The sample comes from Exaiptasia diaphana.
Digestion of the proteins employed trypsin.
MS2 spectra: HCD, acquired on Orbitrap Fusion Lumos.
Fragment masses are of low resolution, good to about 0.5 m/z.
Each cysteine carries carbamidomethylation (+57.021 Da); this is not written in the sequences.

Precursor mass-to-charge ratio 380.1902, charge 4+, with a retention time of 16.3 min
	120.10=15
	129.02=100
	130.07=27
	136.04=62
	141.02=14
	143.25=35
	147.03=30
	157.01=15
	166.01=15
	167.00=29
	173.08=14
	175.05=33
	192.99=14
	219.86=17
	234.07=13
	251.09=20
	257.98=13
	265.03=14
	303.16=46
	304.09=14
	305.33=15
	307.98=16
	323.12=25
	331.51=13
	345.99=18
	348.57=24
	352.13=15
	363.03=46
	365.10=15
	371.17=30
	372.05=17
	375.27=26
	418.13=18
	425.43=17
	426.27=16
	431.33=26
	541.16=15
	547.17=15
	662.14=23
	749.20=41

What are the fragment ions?
136.04 -> Y immonium | 157.01 -> y1-H2O | 175.05 -> y1 | 303.16 -> y2 | 331.51 -> y5(2+) | 375.27 -> y6(2+) | 418.13 -> y3 | 547.17 -> y4 | 662.14 -> y5 | 749.20 -> y6

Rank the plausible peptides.
IIHGQGYSDEDKR (0.99)

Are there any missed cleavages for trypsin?
1, namely after K12.

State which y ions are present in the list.
y1, y2, y3, y4, y5 and y6.

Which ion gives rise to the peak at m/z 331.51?
It is y5(2+) at m/z 331.51: the last 5 residues (DEDKR), charge 2+.